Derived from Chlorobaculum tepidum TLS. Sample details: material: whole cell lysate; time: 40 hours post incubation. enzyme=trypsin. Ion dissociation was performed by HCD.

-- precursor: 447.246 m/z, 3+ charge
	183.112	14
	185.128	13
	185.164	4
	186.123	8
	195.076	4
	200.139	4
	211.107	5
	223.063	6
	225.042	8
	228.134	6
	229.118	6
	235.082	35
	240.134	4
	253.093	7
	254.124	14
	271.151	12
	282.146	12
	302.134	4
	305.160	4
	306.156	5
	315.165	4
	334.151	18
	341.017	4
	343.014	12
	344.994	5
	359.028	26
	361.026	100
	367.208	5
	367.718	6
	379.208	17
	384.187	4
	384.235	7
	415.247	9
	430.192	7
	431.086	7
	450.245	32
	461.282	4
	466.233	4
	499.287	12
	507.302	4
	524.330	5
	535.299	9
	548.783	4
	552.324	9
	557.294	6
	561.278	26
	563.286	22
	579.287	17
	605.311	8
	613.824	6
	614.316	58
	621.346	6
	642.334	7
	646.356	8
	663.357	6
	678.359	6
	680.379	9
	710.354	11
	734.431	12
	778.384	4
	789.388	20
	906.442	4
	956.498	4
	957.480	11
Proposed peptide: LNRPAQVE[-18.0106]AGFR (medium)
Observed mass: 1338.716 Da
Assigned peaks: a2 (200.139); b2-NH3 (211.107); b2 (228.134); internal VE[-18.0106]A (282.146); y2-NH3 (305.160); b3-NH3 (367.208); y3 (379.208); b3 (384.235); y4 (450.245); a5 (524.330); b5-NH3 (535.299); b5 (552.324); y5 (561.278); y11-NH3^2+ (605.311); y11^2+ (613.824); y6-H2O (642.334); b6-NH3 (663.357); b6 (680.379); y9 (956.498)